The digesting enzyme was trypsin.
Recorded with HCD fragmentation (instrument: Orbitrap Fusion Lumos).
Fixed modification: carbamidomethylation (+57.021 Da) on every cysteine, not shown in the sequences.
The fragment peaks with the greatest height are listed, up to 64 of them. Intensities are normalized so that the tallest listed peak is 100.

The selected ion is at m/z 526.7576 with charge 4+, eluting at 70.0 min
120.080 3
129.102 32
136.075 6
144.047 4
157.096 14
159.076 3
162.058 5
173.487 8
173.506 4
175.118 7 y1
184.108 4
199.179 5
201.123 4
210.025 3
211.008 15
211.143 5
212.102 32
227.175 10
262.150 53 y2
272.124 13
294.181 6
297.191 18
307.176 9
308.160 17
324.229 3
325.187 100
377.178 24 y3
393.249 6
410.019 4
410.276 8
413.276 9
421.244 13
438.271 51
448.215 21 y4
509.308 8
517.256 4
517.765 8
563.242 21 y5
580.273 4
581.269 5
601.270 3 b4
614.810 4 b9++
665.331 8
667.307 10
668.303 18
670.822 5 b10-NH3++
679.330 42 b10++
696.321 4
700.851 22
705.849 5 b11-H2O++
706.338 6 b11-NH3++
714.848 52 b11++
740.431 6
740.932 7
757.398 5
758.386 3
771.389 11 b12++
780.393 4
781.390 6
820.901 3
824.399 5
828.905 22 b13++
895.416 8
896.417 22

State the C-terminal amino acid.
Arginine (R)

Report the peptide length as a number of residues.
17 amino acid residues.

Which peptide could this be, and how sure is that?
WREEQTERLEALDAN[Deamidated]SR (high, 99%)